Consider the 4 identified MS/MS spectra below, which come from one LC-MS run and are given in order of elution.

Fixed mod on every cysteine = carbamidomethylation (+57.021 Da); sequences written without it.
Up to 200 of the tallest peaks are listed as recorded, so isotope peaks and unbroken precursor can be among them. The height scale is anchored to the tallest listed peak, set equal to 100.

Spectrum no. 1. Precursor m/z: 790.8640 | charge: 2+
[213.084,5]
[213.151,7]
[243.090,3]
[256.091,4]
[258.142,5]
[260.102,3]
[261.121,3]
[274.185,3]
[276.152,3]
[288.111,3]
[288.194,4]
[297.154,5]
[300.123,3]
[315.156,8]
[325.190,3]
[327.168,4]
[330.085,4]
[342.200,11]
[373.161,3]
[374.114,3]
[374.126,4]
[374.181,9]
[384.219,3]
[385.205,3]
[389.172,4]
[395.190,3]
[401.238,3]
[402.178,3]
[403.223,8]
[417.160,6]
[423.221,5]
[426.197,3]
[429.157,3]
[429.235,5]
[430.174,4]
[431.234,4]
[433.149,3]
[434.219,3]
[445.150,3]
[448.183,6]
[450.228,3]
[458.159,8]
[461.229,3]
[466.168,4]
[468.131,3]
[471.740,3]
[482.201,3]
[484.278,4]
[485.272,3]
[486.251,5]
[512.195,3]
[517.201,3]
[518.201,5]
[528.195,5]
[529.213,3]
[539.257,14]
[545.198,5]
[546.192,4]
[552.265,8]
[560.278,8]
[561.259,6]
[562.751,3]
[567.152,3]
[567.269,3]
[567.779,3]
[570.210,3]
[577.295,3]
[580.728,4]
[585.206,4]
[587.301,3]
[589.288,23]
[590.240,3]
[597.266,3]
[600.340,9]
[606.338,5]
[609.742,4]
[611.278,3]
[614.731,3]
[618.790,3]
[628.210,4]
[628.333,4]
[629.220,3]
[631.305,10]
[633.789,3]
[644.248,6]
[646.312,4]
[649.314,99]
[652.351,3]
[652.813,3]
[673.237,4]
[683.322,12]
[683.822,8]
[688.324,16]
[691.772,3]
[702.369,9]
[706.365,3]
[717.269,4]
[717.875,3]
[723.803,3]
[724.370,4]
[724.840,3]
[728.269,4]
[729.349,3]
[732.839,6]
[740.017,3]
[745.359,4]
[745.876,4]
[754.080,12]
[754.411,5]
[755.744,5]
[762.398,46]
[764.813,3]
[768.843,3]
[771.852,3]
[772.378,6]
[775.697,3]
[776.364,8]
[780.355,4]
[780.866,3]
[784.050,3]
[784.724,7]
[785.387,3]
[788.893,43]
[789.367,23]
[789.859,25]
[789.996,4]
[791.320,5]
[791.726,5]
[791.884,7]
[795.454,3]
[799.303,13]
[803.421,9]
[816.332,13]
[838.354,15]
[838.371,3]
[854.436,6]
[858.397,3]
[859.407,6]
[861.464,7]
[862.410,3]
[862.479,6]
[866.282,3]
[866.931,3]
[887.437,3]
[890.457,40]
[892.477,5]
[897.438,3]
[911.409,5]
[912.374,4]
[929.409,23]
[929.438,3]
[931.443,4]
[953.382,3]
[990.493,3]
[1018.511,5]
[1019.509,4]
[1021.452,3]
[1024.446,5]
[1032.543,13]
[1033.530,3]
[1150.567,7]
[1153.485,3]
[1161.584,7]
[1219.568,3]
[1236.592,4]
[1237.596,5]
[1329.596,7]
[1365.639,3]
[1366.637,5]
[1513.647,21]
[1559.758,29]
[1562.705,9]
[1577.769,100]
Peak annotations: {"276.152": "y2 +EK", "423.221": "y3 +F", "552.265": "y4 +E", "649.314": "y5 +P", "762.398": "y6 +L", "861.464": "y7 +V", "431.234": "y7^2+", "1032.543": "y9 +GN", "1161.584": "y10 +E", "417.160": "b4", "546.192": "b5 +E", "717.269": "b7 +GN", "816.332": "b8 +V", "929.409": "b9 +L", "258.142": "y2-H2O", "631.305": "y5-H2O", "745.359": "y6-NH3", "528.195": "b5-H2O", "585.206": "b6-H2O", "799.303": "b8-NH3", "911.409": "b9-H2O", "912.374": "b9-NH3", "780.355": "p-H2O^2+", "789.367": "p^2+", "374.114": "internal-DEE", "384.219": "internal-GNVL"}
First choice: ATDEEGNVLPEFEK with an M+3 precursor - 0.99

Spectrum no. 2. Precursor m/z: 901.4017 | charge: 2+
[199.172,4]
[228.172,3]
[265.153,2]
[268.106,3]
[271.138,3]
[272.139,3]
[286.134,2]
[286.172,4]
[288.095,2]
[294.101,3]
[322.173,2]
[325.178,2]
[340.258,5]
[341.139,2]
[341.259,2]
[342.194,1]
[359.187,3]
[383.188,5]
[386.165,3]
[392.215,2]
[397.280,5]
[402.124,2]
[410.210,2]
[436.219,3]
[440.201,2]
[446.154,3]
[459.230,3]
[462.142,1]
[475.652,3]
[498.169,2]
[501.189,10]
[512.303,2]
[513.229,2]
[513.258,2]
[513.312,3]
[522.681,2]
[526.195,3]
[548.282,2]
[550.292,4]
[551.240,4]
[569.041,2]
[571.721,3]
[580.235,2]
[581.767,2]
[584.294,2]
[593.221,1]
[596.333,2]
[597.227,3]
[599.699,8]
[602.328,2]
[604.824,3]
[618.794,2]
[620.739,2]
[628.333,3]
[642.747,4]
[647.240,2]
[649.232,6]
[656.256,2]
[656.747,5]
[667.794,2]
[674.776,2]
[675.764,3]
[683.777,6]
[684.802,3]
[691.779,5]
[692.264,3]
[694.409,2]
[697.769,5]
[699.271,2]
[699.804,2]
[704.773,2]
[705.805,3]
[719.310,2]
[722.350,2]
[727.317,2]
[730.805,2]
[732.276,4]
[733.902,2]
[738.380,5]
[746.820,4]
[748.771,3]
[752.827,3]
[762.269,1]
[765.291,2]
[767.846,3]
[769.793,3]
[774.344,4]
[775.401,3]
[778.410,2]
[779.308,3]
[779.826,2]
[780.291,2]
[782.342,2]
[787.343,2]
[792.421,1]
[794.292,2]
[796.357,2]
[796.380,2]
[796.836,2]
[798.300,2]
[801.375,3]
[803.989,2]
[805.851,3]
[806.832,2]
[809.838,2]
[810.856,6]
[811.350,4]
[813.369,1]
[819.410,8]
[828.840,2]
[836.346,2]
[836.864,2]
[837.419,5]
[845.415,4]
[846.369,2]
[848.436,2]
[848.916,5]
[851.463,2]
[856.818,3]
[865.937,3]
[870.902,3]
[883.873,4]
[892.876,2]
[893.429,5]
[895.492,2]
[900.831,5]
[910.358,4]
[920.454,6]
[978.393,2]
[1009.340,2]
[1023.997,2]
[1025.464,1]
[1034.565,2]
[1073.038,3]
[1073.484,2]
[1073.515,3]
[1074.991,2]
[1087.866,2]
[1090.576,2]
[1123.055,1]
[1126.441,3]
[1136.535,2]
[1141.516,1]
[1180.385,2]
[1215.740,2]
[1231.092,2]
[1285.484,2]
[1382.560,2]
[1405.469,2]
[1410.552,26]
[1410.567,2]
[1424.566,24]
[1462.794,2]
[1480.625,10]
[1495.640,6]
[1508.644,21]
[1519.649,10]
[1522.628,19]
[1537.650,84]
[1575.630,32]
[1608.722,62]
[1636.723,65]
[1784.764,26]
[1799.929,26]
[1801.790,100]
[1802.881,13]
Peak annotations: {"265.153": "y2 +VF", "322.173": "y3 +G", "436.219": "y4 +N", "551.240": "y5 +D", "1575.630": "y14", "340.258": "b3 +LLI", "397.280": "b4 +G", "512.303": "b5 +D", "893.429": "b8 +DEH", "1136.535": "b10 +GW", "1480.625": "b13 +DDN", "1537.650": "b14 +G", "1636.723": "b15 +V", "649.232": "y6-NH3", "779.308": "y14-H2O^2+", "836.346": "y15-NH3^2+", "1519.649": "b14-H2O", "1608.722": "a15", "892.876": "p-NH3^2+", "1801.790": "p", "271.138": "internal-NGV", "386.165": "internal-DNGV", "402.124": "internal-DDNG", "341.259": "b3 isotope"}
First choice: LLIGDDEHGWDDNGVF - 0.99

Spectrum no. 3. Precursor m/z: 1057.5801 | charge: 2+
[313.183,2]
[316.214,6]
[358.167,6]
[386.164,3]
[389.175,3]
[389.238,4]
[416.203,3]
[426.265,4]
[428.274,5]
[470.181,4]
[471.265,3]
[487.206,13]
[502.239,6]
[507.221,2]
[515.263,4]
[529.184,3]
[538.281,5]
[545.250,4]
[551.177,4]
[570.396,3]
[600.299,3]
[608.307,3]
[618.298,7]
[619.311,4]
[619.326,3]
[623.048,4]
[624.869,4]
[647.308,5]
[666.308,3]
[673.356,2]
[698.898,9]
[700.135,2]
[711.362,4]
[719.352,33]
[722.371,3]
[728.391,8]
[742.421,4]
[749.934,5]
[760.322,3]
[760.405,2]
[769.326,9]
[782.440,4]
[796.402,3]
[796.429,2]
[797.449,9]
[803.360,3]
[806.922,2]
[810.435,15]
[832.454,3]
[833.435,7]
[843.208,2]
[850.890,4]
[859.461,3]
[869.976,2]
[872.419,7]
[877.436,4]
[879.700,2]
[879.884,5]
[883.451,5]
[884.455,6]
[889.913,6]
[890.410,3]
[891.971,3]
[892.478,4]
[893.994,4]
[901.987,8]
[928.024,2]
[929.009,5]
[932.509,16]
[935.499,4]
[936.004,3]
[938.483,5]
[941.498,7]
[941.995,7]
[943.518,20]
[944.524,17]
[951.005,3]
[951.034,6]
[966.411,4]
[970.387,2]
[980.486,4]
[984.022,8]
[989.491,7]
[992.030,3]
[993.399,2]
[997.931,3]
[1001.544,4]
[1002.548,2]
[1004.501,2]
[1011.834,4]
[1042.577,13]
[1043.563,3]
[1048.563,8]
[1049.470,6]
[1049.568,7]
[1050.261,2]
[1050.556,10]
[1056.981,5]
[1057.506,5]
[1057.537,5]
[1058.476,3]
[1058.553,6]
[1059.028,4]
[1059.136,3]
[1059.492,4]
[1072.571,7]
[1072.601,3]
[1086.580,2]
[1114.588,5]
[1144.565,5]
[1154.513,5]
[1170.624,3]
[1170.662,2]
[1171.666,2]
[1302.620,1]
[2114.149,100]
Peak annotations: {"389.238": "y4", "618.298": "y6 +ND", "719.352": "y7 +T", "832.454": "y8 +I", "1042.577": "y10 +PL", "1170.624": "y12 +GA", "951.034": "y18^2+", "313.183": "b3 +NVV", "426.265": "b4 +L", "797.449": "b7 +DKQ", "1001.544": "b9 +FG", "1072.571": "b10 +A", "891.971": "b17^2+", "941.498": "b18^2+ +V", "992.030": "b19^2+ +T", "600.299": "y6-H2O", "883.451": "b17-NH3^2+", "932.509": "b18-H2O^2+", "1048.563": "p-H2O^2+", "2114.149": "p", "386.164": "internal-NDGV", "892.478": "b17^2+ isotope", "941.995": "b18^2+ isotope", "1002.548": "b9 isotope"}
First choice: NVVLDKQFGAPLITNDGVTI - 0.99

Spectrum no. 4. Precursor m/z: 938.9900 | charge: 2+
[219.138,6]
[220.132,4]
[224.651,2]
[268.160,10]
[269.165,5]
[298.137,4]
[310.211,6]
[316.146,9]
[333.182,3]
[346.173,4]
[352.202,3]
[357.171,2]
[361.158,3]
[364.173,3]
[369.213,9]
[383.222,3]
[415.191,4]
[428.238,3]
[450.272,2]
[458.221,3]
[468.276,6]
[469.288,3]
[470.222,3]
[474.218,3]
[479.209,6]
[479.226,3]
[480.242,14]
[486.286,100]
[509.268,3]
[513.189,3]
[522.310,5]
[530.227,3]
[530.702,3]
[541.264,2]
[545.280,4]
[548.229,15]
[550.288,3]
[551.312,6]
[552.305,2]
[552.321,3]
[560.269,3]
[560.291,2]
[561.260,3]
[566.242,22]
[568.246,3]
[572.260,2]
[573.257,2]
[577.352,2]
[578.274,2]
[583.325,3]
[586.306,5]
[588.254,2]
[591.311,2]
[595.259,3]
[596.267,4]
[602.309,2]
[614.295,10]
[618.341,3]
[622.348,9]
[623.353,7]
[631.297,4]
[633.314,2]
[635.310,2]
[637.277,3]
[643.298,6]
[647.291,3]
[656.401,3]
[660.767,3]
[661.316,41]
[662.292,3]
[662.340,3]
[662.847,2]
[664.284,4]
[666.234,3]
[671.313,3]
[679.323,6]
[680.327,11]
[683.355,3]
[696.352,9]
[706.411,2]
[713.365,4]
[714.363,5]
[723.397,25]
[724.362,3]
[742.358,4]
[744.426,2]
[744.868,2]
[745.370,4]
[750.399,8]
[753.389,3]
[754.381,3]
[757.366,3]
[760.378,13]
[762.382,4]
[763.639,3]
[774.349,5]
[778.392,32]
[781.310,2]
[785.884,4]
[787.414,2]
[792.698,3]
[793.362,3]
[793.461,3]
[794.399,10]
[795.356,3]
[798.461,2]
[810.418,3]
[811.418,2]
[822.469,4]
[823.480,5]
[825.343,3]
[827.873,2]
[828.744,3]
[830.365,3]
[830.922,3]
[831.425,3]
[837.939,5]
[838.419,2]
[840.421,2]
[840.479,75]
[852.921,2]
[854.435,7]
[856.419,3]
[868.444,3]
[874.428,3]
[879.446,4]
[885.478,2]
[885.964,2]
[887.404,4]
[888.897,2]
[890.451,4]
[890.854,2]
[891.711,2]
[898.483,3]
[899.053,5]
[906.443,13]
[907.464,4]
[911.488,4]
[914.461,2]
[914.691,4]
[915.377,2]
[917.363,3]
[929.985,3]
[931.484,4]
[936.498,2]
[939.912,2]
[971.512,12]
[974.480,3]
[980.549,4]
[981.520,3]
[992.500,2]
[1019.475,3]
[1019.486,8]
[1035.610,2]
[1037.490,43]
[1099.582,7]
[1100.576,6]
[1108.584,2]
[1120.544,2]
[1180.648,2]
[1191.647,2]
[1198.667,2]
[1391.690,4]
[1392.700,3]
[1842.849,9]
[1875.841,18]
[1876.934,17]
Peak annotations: {"219.138": "y2 +TV", "486.286": "y5 +PVA", "656.401": "y7 +GI", "840.479": "y9 +PS", "971.512": "y10 +M", "1099.582": "y11 +Q", "316.146": "b3 +DSL", "479.209": "b4 +Y", "566.242": "b5 +S", "679.323": "b6 +I", "778.392": "b7 +V", "906.443": "b8 +Q", "1037.490": "b9 +M", "1391.690": "b13", "468.276": "y5-H2O", "822.469": "y9-H2O", "1180.648": "y12-H2O", "298.137": "b3-H2O", "548.229": "b5-H2O", "661.316": "b6-H2O", "760.378": "b7-H2O", "1019.486": "b9-H2O", "750.399": "a7", "929.985": "p-H2O^2+", "310.211": "internal-IPV", "369.213": "internal-PVAT", "551.312": "internal-PSGIPV", "552.321": "internal-PSGIPV isotope", "1100.576": "y11 isotope", "1392.700": "b13 isotope"}
First choice: DSLYSIVQMPSGIPVATV - 0.99

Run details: The proteins had been digested by trypsin.